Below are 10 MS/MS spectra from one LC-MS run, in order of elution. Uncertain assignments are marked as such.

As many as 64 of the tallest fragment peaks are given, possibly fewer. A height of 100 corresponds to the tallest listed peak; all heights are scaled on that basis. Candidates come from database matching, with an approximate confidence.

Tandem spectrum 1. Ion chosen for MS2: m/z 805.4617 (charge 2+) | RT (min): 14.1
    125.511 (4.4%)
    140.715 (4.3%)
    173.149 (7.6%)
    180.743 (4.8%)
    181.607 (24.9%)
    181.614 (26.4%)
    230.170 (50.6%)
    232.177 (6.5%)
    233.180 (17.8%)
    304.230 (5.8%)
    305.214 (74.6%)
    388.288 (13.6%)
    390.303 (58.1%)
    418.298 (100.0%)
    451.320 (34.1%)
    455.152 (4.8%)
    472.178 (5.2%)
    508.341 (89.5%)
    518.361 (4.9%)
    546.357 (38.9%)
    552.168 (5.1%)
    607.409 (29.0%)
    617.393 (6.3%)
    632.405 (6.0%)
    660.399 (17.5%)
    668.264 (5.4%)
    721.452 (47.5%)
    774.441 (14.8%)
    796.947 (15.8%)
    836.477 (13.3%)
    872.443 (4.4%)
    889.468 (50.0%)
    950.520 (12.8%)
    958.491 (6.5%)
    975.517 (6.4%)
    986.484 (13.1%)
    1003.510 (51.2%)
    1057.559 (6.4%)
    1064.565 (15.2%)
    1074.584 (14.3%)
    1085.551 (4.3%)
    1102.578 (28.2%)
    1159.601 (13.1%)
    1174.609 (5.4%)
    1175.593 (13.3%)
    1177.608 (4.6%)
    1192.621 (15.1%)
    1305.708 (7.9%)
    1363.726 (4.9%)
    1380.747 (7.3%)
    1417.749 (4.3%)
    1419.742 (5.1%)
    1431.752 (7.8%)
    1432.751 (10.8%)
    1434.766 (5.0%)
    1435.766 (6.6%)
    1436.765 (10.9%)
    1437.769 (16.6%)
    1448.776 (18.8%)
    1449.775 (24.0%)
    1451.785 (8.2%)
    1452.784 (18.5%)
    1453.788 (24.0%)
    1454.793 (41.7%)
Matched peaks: [(451.320, "y1 +K[+304.2071]"), (508.341, "y2 +G"), (607.409, "y3 +V"), (721.452, "y4 +N"), (836.477, "y5 +D"), (950.520, "y6 +N"), (1064.565, "y7 +N"), (1192.621, "y8 +Q"), (418.298, "b1 +[+304.2071]-I"), (546.357, "b2 +Q"), (660.399, "b3 +N"), (774.441, "b4 +N"), (889.468, "b5 +D"), (1003.510, "b6 +N"), (1102.578, "b7 +V"), (1159.601, "b8 +G"), (1174.609, "y8-H2O"), (1175.593, "y8-NH3"), (872.443, "b5-NH3"), (986.484, "b6-NH3"), (1085.551, "b7-NH3"), (390.303, "a1"), (518.361, "a2"), (632.405, "a3"), (975.517, "a6"), (1074.584, "a7"), (796.947, "p-NH3^2"), (472.178, "QNND internal"), (305.214, "whole tag")]
Top hit: [+304.2071]-IQNNDNVGK[+304.2071]
Certainty: very high, 99%
Modifications: a TMTpro tag on the N-terminus and a TMTpro tag on K9
From protein: Serine/arginine-rich splicing factor 4 (SRSF4, Q08170)

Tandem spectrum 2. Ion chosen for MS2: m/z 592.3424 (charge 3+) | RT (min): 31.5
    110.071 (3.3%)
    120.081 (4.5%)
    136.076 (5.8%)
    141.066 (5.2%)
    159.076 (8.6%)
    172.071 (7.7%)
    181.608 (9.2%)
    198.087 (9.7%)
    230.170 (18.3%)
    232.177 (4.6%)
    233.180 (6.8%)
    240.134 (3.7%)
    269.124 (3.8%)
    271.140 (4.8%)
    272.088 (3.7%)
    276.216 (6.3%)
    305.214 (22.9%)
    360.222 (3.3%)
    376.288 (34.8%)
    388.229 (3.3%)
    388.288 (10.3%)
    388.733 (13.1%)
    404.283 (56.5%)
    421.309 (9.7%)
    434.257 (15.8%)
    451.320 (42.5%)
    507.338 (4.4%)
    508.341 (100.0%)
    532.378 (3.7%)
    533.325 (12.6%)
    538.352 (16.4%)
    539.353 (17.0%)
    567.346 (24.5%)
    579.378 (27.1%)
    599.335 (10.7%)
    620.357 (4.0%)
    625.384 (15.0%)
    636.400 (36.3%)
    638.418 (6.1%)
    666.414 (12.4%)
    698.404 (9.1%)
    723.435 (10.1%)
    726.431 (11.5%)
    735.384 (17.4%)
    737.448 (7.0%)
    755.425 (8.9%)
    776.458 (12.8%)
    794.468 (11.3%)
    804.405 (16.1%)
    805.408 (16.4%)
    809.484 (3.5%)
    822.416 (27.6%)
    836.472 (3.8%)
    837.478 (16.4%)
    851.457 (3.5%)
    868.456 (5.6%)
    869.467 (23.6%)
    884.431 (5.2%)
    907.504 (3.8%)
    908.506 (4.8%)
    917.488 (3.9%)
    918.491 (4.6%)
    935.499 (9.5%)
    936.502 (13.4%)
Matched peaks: [(451.320, "y1 +K[+304.2071]"), (538.352, "y2 +S"), (625.384, "y3 +S"), (726.431, "y4 +T"), (434.257, "b1 +[+304.2071]-E"), (533.325, "b2 +V"), (620.357, "b3 +S"), (735.384, "b4 +D"), (822.416, "b5 +S"), (935.499, "b6 +L"), (804.405, "b5-H2O"), (917.488, "b6-H2O"), (907.504, "a6"), (305.214, "whole tag"), (539.353, "y2 isotope"), (805.408, "b5-H2O isotope"), (908.506, "a6 isotope"), (918.491, "b6-H2O isotope"), (936.502, "b6 isotope")]
Top hit: [+304.2071]-EVSDSLLTSSK[+304.2071] picked at isotope +1
Certainty: very high, 99%
Modifications: a TMTpro tag on the N-terminus and a TMTpro tag on K11
From protein: Perilipin-2 (PLIN2, Q99541)

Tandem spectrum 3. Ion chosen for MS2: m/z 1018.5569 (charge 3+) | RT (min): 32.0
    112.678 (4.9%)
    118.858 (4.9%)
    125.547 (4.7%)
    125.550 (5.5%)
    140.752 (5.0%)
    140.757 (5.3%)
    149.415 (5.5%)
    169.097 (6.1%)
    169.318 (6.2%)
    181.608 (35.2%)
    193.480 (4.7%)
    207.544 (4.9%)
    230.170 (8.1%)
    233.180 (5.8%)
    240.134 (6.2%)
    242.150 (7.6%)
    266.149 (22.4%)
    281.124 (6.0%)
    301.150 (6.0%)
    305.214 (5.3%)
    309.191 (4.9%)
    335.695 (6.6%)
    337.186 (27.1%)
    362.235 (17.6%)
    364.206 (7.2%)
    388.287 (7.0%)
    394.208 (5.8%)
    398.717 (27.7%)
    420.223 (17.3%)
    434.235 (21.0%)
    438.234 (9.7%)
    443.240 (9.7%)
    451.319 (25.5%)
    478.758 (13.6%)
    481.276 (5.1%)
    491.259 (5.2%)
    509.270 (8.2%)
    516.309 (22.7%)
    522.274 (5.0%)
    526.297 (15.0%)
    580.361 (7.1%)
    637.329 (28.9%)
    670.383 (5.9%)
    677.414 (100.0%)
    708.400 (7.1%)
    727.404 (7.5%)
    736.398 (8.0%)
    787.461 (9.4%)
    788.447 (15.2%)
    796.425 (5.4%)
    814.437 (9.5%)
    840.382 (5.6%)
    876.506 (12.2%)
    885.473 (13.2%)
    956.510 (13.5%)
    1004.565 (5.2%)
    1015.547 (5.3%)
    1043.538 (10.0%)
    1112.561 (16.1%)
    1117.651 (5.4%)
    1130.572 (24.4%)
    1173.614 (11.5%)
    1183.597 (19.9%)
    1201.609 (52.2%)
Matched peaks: [(451.319, "y1 +K[+304.2071]"), (580.361, "y2 +E"), (677.414, "y3 +P"), (876.506, "y5 +AQ"), (1004.565, "y6 +Q"), (1117.651, "y7 +L"), (362.235, "b1 +[+304.2071]-G"), (516.309, "b3 +PG"), (670.383, "b5 +PG"), (727.404, "b6 +G"), (814.437, "b7 +S"), (885.473, "b8 +A"), (956.510, "b9 +A"), (1043.538, "b10 +S"), (1130.572, "b11 +S"), (1201.609, "b12 +A"), (787.461, "y4-H2O"), (788.447, "y4-NH3"), (796.425, "b7-H2O"), (1112.561, "b11-H2O"), (1183.597, "b12-H2O"), (1015.547, "a10"), (1173.614, "a12"), (169.097, "AP internal"), (240.134, "PAA internal"), (242.150, "LQ internal"), (266.149, "APP internal"), (301.150, "TAQ internal"), (337.186, "APPA internal"), (438.234, "PPAAT internal"), (509.270, "PPAATA internal"), (305.214, "whole tag")]
Top hit: [+304.2071]-GPGPGGSAASSAPPAATAQVLQAQPEK[+304.2071]
Certainty: very high, 99%
Modifications: a TMTpro tag on the N-terminus and a TMTpro tag on K27
From protein: RING finger protein unkempt homolog (UNK, Q9C0B0)

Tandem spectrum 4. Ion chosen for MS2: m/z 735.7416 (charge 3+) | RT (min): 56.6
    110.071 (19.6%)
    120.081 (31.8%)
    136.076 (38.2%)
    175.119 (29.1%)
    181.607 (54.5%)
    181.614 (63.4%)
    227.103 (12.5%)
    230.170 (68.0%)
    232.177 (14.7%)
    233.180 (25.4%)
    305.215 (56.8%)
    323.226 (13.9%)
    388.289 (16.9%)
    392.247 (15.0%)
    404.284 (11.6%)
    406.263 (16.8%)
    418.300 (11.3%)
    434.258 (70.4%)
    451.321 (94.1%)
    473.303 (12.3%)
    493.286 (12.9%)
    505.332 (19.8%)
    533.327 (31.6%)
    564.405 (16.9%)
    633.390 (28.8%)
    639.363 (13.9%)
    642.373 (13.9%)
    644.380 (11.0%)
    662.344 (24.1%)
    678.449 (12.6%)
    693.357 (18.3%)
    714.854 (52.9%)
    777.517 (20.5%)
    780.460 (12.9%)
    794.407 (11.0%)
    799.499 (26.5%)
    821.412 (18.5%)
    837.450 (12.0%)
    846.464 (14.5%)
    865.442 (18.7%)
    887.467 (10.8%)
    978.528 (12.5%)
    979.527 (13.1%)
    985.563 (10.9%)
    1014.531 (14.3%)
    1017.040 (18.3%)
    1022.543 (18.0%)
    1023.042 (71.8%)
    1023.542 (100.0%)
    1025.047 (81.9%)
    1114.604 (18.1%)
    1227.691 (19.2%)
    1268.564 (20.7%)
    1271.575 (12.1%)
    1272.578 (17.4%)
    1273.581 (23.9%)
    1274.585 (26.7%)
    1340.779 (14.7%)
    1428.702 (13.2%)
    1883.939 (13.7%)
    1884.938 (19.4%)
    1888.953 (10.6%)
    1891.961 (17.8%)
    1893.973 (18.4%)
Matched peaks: [(451.321, "y1 +K[+304.2071]"), (564.405, "y2 +I"), (678.449, "y3 +N"), (777.517, "y4 +V"), (985.563, "y6 +AD[+21.9819]"), (493.286, "y6^2"), (1114.604, "y7 +E"), (1227.691, "y8 +L"), (1340.779, "y9 +L"), (434.258, "b1 +[+304.2071]-E"), (533.327, "b2 +V"), (693.357, "b3 +C[+57.0215]"), (794.407, "b4 +T"), (865.442, "b5 +A"), (978.528, "b6 +L"), (1428.702, "b10"), (406.263, "a1"), (505.332, "a2"), (837.450, "a5"), (305.215, "whole tag"), (979.527, "b6 isotope")]
Top hit: [+304.2071]-EVC[+57.0215]TALLEADVNIK[+304.2071] with a sodium ion in place of a proton (+21.982 Da); the site is not settled
Certainty: high, 90%
From protein: Signal recognition particle subunit SRP54 (SRP54, P61011)

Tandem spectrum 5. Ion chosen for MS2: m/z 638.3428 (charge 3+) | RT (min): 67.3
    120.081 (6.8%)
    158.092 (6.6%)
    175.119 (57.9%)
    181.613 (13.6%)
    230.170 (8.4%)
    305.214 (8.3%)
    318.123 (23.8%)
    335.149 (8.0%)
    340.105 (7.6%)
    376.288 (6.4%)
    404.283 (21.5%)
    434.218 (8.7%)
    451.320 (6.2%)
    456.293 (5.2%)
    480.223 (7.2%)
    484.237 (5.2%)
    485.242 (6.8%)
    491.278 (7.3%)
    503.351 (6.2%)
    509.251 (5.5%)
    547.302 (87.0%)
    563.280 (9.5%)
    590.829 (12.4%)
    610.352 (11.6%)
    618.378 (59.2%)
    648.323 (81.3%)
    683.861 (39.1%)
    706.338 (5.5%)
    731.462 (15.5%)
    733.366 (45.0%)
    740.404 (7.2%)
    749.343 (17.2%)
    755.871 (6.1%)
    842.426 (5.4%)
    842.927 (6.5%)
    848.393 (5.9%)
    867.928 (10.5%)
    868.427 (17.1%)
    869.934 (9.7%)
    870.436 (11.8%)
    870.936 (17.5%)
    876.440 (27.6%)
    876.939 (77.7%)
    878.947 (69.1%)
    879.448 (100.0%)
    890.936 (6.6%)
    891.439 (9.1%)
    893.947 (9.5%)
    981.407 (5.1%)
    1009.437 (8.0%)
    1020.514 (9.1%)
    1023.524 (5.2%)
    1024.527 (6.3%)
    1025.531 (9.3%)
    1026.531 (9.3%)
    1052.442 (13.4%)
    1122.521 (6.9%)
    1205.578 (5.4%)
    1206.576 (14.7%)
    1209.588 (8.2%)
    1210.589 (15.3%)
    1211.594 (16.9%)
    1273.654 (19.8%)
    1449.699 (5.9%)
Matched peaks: [(175.119, "y1 +R"), (335.149, "y2 +C[+57.0215]"), (434.218, "y3 +V"), (547.302, "y4 +I"), (733.366, "y6 +AD"), (648.323, "y11^2"), (404.283, "b1 +[+304.2071]-V"), (503.351, "b2 +V"), (618.378, "b3 +D"), (731.462, "b4 +L"), (158.092, "y1-NH3"), (318.123, "y2-NH3"), (981.407, "y8-NH3"), (1052.442, "y9-NH3"), (376.288, "a1"), (305.214, "whole tag")]
Top hit: [+304.2071]-VVDLLAQDADIVC[+57.0215]R and a sodium ion in place of a proton (+21.982 Da), position not fixed by the fragments
Certainty: high, 90%
From protein: Adenylosuccinate synthetase isozyme 2 (ADSS2, P30520)

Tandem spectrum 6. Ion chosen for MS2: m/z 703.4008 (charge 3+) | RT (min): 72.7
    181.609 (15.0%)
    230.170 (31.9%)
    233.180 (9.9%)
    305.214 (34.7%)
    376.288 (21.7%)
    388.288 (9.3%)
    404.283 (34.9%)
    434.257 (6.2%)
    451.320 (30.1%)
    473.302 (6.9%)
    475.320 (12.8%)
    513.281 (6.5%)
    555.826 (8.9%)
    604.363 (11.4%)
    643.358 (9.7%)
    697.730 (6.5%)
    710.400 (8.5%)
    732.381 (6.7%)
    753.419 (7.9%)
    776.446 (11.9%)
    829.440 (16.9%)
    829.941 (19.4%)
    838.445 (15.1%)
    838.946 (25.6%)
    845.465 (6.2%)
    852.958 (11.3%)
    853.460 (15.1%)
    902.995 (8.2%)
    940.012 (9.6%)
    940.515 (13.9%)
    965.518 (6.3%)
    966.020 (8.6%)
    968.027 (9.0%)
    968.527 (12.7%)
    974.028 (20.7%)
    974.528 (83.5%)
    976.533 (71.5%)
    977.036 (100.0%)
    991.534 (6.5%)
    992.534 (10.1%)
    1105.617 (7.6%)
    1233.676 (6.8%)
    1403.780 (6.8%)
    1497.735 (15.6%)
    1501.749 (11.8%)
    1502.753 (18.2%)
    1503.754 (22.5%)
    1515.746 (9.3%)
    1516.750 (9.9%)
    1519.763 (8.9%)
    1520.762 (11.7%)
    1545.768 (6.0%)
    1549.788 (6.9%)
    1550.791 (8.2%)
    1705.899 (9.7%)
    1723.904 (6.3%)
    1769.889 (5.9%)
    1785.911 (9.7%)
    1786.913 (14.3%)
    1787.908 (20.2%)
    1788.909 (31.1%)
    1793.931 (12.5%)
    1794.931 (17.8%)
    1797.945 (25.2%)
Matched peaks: [(451.320, "y1 +K[+304.2071]"), (732.381, "y4 +SGD[+21.9819]"), (845.465, "y5 +I"), (992.534, "y6 +F"), (1105.617, "y7 +L"), (1233.676, "y8 +Q"), (1403.780, "y10 +AV"), (852.958, "y13^2 +AET"), (404.283, "b1 +[+304.2071]-V"), (475.320, "b2 +A"), (604.363, "b3 +E"), (776.446, "b5 +TA"), (974.528, "y6-H2O"), (376.288, "a1"), (697.730, "p-NH3^3"), (305.214, "whole tag"), (853.460, "y13^2 isotope")]
Top hit: [+304.2071]-VAETAVQLFISGDK[+304.2071] + a sodium ion in place of a proton (+21.982 Da) (site open)
Certainty: high, 90%
From protein: Eukaryotic peptide chain release factor subunit 1 (ETF1, P62495)

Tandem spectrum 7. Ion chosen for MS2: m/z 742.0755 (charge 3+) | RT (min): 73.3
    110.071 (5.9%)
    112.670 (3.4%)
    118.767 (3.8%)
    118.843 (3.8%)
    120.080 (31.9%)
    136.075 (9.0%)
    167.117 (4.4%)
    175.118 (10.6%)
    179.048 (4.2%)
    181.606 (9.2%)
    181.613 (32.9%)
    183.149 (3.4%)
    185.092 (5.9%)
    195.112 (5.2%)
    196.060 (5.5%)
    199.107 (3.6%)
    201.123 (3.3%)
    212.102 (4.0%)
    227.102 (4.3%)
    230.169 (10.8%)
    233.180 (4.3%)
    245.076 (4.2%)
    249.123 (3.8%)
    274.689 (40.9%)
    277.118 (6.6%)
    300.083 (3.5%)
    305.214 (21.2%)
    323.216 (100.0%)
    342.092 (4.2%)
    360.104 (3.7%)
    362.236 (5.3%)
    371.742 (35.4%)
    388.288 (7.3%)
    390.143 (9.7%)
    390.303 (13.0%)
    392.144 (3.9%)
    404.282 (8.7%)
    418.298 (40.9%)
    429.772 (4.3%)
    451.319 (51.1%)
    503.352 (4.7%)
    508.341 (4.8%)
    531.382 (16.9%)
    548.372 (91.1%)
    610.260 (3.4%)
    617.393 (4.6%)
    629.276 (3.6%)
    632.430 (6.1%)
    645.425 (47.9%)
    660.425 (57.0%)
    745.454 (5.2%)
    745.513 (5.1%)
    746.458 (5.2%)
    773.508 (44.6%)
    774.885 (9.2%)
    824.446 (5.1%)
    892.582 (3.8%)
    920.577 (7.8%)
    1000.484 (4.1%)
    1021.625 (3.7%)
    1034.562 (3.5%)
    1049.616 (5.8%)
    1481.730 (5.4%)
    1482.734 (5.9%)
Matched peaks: [(451.319, "y1 +K[+304.2071]"), (548.372, "y2 +P"), (274.689, "y2^2"), (645.425, "y3 +P"), (323.216, "y3^2"), (371.742, "y4^2 +P"), (418.298, "b1 +[+304.2071]-L"), (531.382, "b2 +L"), (660.425, "b3 +E"), (773.508, "b4 +L"), (920.577, "b5 +F"), (1049.616, "b6 +E"), (1481.730, "b10"), (390.303, "a1"), (632.430, "a3"), (745.513, "a4"), (892.582, "a5"), (1021.625, "a6"), (167.117, "PP-CO internal"), (195.112, "PP internal"), (245.076, "ED internal"), (249.123, "FE-CO internal"), (277.118, "FE internal"), (342.092, "EDD-H2O internal"), (360.104, "EDD internal"), (392.144, "FED internal"), (120.080, "immonium F"), (305.214, "whole tag"), (1482.734, "b10 isotope")]
Top hit: [+304.2071]-LLELFEDDSDPPPK[+304.2071] picked at isotope +1
Certainty: very high, 99%
Modifications: a TMTpro tag on the N-terminus and a TMTpro tag on K14
From protein: Origin recognition complex subunit 1 (ORC1, Q13415)

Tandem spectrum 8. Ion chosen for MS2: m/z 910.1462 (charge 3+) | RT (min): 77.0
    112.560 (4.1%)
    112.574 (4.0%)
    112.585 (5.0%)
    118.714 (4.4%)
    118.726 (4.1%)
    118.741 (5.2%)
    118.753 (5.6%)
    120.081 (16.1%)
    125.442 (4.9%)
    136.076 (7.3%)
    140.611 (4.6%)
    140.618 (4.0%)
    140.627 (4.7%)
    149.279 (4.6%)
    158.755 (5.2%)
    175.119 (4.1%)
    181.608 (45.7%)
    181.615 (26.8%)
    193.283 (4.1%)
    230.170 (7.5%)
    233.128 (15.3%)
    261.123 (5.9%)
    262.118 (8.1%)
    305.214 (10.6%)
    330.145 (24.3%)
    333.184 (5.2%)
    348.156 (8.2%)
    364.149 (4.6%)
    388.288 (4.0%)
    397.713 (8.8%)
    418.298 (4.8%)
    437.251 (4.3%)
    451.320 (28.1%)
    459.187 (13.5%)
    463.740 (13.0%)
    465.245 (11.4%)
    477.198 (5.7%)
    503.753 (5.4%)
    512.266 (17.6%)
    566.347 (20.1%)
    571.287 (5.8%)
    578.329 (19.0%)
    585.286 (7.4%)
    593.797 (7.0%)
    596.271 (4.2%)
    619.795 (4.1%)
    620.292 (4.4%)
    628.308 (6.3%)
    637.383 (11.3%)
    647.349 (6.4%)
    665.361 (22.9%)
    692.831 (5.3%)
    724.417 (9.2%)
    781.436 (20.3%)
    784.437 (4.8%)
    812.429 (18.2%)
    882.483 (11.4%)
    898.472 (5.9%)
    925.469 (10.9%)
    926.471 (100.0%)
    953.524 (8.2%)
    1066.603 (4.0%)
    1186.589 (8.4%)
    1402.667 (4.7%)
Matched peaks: [(451.320, "y1 +K[+304.2071]"), (566.347, "y2 +D"), (637.383, "y3 +A"), (724.417, "y4 +S"), (781.436, "y5 +G"), (882.483, "y6 +T"), (953.524, "y7 +A"), (1066.603, "y8 +L"), (465.245, "b1 +[+304.2071]-C[+57.0215]"), (578.329, "b2 +L"), (665.361, "b3 +S"), (812.429, "b4 +F"), (926.471, "b5 +N"), (1186.589, "b7 +PY"), (1402.667, "b9 +SE"), (647.349, "b3-H2O"), (437.251, "a1"), (784.437, "a4"), (898.472, "a5"), (233.128, "PY-CO internal"), (261.123, "PY internal"), (262.118, "FN internal"), (330.145, "PYS-H2O internal"), (348.156, "PYS internal"), (364.149, "SEF internal"), (477.198, "PYSE internal"), (120.081, "immonium F"), (136.076, "immonium Y"), (305.214, "whole tag")]
Top hit: [+304.2071]-C[+57.0215]LSFNPYSEFILATGSADK[+304.2071]
Certainty: very high, 99%
Modifications: a TMTpro tag on the N-terminus, carbamidomethylation on C1 and a TMTpro tag on K19

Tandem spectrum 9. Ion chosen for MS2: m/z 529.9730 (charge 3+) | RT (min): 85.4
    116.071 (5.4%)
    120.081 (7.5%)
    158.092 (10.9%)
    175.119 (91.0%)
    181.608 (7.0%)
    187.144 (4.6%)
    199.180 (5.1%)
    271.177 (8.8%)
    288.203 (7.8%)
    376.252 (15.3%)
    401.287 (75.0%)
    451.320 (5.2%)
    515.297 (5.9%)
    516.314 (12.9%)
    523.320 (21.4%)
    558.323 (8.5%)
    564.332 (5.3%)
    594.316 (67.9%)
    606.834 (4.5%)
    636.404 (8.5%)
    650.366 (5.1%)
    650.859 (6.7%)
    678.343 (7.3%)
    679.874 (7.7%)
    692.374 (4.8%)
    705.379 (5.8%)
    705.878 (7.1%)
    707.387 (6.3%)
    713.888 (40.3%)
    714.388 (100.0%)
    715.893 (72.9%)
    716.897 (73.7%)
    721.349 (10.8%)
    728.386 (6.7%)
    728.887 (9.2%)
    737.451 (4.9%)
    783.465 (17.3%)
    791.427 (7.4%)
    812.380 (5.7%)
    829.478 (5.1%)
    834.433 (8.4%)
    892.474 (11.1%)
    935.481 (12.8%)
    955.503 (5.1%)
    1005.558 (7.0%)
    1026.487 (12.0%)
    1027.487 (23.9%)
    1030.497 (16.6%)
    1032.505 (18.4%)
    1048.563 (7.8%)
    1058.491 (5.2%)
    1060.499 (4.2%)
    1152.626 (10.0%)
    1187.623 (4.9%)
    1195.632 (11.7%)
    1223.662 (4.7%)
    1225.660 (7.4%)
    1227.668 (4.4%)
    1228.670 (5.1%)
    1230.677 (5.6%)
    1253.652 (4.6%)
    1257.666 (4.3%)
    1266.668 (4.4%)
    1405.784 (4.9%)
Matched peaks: [(175.119, "y1 +R"), (288.203, "y2 +L"), (401.287, "y3 +I"), (516.314, "y4 +D"), (606.834, "y10^2"), (376.252, "b1 +[+304.2071]-A"), (523.320, "b2 +F"), (636.404, "b3 +L"), (737.451, "b4 +T"), (1187.623, "b8"), (158.092, "y1-NH3"), (271.177, "y2-NH3"), (721.349, "y6-NH3"), (834.433, "y7-NH3"), (935.481, "y8-NH3"), (1048.563, "y9-NH3"), (1195.632, "y10-NH3"), (120.081, "immonium F")]
Top hit: [+304.2071]-AFLTLAEDILR and a sodium ion in place of a proton (+21.982 Da), position not fixed by the fragments
Certainty: high, 90%
From protein: Ras-related protein Rab-10 (RAB10, P61026)

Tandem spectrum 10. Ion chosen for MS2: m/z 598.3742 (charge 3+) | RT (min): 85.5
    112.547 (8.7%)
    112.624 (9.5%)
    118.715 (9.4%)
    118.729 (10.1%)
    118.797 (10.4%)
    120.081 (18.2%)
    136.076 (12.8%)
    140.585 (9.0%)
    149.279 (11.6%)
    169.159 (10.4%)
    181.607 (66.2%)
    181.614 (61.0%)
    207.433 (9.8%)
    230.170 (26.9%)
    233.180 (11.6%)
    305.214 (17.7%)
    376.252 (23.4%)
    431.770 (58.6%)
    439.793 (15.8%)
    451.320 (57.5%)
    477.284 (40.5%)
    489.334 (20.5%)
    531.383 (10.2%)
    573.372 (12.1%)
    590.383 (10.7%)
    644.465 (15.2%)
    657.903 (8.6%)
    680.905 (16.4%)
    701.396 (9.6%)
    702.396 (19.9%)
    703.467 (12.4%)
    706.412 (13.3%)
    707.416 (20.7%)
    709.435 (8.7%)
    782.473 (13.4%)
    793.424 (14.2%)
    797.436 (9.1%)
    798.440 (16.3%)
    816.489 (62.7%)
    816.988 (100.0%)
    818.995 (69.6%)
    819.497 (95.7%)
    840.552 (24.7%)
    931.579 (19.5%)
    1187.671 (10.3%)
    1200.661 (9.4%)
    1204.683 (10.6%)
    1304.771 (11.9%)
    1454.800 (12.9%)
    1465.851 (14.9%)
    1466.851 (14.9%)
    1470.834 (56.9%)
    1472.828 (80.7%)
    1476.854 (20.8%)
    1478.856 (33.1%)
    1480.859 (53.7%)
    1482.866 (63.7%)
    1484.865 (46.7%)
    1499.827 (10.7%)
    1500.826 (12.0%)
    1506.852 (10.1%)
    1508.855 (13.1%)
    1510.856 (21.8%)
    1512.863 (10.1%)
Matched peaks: [(451.320, "y1 +K[+304.2071]"), (840.552, "y4 +YLI"), (1304.771, "y8"), (709.435, "y9^2 +L"), (376.252, "b1 +[+304.2071]-A"), (489.334, "b2 +L"), (590.383, "b3 +T"), (703.467, "b4 +L"), (136.076, "immonium Y"), (305.214, "whole tag")]
Top hit: [+304.2071]-ALTLLDYLIK[+304.2071] plus a sodium ion in place of a proton (+21.982 Da), site not determined
Certainty: very low, 20%
Not ruled out: [+304.2071]-ALTLLDYLLK[+304.2071] plus a sodium ion in place of a proton (+21.982 Da), site not determined (very low, 20%)
These differ only by I and L, which have the same mass.

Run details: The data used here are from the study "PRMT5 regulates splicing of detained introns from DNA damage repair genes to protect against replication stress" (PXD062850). Sample organism: Homo sapiens. Recorded for this sample: material: Merkel cell carcinoma cells. The digesting enzyme was trypsin. Fragmentation was carried out by HCD, with Orbitrap Eclipse as the instrument.